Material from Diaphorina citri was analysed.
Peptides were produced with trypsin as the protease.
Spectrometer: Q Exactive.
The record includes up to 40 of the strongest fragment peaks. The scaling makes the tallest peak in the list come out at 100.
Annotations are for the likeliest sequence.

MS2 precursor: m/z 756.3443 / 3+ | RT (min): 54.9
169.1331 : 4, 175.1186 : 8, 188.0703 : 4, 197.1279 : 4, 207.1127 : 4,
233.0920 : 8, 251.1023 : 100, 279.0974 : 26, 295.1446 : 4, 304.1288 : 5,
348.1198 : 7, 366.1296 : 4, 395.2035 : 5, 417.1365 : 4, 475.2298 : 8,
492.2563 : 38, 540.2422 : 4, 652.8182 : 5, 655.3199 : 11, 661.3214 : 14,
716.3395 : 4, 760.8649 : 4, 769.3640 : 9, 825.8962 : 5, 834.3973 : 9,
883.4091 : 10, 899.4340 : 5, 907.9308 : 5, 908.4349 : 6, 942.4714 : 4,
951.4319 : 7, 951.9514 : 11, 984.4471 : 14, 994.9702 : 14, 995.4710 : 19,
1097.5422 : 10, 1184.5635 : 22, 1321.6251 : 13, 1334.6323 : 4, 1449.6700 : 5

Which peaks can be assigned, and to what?
175.12 -> y1+ | 251.10 -> a2+ | 279.10 -> b2+ | 295.14 -> int. FF | 348.12 -> b3-H2O+ | 366.13 -> b3+ | 395.20 -> y3+ | 475.23 -> y4-NH3+ | 492.26 -> y4+ | 655.32 -> y5+ | 661.32 -> y11++ | 716.34 -> y12-H2O++ | 760.86 -> y13++ | 769.36 -> y6+ | 825.90 -> y14-NH3++ | 834.40 -> y14++ | 883.41 -> y7+ | 899.43 -> y15-NH3++ | 907.93 -> y15++ | 908.43 -> y15++ M+1 | 984.45 -> y8+ | 994.97 -> y17++ | 995.47 -> y17++ M+1 | 1097.54 -> y9+ | 1184.56 -> y10+ | 1321.63 -> y11+ | 1449.67 -> y12+

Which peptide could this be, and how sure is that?
DYSSFFAQHSLTNNYPGYR
Estimated confidence: 0.99
Not ruled out: none in contention

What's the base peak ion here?
The ion observed at m/z 251.1023 is a2+. It represents the first 2 residues (DY), charge 1+, minus CO.